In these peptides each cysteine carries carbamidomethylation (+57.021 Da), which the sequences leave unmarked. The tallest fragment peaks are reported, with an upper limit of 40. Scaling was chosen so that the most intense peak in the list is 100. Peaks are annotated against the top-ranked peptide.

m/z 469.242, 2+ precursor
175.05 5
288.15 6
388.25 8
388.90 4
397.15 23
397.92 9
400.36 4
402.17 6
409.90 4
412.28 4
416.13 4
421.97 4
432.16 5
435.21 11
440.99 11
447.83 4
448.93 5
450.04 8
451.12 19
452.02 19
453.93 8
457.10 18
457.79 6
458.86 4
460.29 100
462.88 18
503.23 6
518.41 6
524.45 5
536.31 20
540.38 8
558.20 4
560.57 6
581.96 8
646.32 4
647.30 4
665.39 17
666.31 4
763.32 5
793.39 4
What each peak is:
y1 +R	175.05
y2 +L	288.15
y3 +F	435.21
y4 +T	536.31
y5 +E	665.39
y6 +Q	793.39
y6^2	397.15
y7^2 +S	440.99
b4	402.17
b5 +T	503.23
b7 +FL	763.32
precursor-H2O^2	460.29
y5 13C	666.31
Peptide: GSQETFLR (99%)
Mods: none; Theoretical neutral mass: 936.4665 Da; Explained intensity: 52%; Bond coverage: 7 of 7; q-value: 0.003; Termini: one end was not made by the enzyme; Residues whose order the peaks leave open: none

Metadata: Fragmentation was carried out by CID, with Orbitrap Fusion ETD as the instrument. MS2 resolution: low (0.5 m/z tolerance). The sample consists of synthetic peptides.